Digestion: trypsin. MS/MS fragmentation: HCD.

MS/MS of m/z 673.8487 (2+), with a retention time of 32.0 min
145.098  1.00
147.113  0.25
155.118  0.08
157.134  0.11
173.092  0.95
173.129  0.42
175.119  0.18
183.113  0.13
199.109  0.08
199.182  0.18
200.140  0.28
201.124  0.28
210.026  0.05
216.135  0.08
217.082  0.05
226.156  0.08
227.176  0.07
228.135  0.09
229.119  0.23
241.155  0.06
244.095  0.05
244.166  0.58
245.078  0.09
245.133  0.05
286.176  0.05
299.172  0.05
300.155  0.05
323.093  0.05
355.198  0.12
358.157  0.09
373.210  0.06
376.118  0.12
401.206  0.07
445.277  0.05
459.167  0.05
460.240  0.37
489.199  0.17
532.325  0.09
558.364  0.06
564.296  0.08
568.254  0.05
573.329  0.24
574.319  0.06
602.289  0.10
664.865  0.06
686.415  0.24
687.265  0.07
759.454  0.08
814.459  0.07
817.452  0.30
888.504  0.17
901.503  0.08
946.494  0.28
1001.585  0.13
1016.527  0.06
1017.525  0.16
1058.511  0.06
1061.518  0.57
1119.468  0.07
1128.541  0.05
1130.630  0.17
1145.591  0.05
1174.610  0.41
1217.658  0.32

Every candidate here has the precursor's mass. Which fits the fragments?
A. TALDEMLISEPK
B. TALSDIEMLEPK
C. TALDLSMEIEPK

Candidate A, TALDEMLISEPK. Match counts for b and y ions: 13 for A, 7 for B and 9 for C.

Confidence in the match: high
Fragment assignments: 145.098 a2; 147.113 y1; 173.092 b2; 173.129 internal IS-CO; 183.113 internal IS-H2O; 199.182 internal LI-CO; 201.124 internal IS; 217.082 internal SE; 226.156 y2-H2O; 227.176 internal LI; 229.119 internal LD; 244.166 y2; 245.078 internal DE; 245.133 internal ML; 286.176 b3; 300.155 internal ALD; 355.198 y3-H2O; 373.210 y3; 376.118 internal DEM; 401.206 b4; 460.240 y4; 489.199 internal LDEM; 573.329 y5; 686.415 y6; 817.452 y7; 946.494 y8; 1061.518 y9; 1174.610 y10